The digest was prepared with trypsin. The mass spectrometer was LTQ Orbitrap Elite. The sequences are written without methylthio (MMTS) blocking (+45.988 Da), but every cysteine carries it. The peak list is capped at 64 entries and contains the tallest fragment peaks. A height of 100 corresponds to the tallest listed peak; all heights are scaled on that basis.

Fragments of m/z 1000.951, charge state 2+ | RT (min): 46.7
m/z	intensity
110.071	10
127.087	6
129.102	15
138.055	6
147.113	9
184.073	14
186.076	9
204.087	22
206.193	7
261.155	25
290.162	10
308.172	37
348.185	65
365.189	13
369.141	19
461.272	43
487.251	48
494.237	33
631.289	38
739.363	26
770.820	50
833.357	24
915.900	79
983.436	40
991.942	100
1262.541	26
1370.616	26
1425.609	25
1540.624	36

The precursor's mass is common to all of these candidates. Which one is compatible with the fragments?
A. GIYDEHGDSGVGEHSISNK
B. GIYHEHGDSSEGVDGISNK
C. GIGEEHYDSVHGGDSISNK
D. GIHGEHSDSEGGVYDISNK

GIHGEHSDSEGGVYDISNK, choice D.

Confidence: 0.99
Interpreted peaks:
110.071,imm. H
129.102,y1-H2O
147.113,y1
261.155,y2
290.162,b3-H2O
308.172,b3
348.185,y3
365.189,b4
461.272,y4
494.237,b5
631.289,b6
739.363,y6
770.820,b15^2
833.357,b8
915.900,y17^2
991.942,prec-H2O^2
1262.541,b13
1370.616,y13
1425.609,b14
1540.624,b15